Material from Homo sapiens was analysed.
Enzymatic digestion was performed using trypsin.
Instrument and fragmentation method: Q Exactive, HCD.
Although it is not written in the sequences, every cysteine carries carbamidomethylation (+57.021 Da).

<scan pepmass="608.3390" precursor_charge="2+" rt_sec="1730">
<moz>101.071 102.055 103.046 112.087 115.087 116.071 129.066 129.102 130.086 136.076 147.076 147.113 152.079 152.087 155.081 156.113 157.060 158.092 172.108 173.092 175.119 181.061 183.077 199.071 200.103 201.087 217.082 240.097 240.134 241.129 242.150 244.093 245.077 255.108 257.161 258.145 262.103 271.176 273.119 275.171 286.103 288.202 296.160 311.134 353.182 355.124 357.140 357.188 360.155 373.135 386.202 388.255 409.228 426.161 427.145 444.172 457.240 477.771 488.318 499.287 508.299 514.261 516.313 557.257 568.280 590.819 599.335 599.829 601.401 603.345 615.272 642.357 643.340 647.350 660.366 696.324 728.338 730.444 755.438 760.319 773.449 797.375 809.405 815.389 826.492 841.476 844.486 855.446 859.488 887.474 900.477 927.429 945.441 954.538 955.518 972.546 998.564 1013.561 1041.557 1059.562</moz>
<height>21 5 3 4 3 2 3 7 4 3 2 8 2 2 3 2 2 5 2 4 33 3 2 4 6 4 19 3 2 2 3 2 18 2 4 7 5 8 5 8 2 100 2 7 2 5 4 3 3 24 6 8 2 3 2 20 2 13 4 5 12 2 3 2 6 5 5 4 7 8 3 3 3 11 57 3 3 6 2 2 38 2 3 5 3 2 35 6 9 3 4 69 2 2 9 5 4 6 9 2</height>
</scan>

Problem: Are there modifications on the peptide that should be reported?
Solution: No modification to report.

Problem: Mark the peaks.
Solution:
175.119: y1
288.202: y2
488.318: y4
601.401: y5
730.444: y6
859.488: y7
508.299: y8++
201.087: b2
357.188: b3
615.272: b5
815.389: b7
1041.557: b9
158.092: y1-NH3
271.176: y2-NH3
841.476: y7-H2O
998.564: y8-NH3
499.287: y8-H2O++
183.077: b2-H2O
797.375: b7-H2O
173.092: a2
1013.561: a9
599.335: precursor-H2O++
599.829: precursor-NH3++
102.055: Imm-E
112.087: Imm-R-NH3

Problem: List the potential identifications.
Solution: AEREELSLLR (confidence 0.99)

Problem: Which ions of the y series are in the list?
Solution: y1, y2, y4, y5, y6, y7 and y8.

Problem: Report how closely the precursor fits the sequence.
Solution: Computed m/z 608.3382, giving +1.3 ppm error.

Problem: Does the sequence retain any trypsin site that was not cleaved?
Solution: It contains 1, located after R3.

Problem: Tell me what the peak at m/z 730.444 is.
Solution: The m/z 730.444 peak is y6, meaning the last 6 residues (ELSLLR), charge 1+.